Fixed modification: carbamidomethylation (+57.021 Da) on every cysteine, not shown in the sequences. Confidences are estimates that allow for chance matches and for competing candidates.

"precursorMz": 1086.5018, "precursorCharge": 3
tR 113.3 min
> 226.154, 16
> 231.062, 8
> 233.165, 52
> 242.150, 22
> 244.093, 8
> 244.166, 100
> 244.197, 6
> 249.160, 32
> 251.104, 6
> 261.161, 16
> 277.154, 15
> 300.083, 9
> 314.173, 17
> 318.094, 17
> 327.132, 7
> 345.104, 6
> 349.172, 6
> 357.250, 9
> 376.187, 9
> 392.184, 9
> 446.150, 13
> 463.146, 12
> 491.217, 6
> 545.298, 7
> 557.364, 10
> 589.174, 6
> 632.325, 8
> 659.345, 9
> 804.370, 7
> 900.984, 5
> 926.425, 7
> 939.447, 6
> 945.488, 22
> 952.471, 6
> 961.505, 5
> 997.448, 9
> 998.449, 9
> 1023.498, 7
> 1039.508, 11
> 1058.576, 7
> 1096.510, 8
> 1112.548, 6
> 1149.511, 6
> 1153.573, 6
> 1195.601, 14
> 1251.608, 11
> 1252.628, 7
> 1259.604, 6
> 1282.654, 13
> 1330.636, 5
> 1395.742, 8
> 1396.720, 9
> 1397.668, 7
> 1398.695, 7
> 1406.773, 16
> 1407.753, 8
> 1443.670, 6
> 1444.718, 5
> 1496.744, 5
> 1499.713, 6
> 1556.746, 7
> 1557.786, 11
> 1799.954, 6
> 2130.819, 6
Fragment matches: nothing assigned
Possible peptides: no reliable match

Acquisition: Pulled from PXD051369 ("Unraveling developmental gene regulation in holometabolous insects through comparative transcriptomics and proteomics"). Material from Bombyx mori was analysed. Sample details: material: whole animal; time: egg, freshly laid (white); stage: egg. The digestion used trypsin. Mass spectrometer Orbitrap Exploris 480, fragmentation HCD.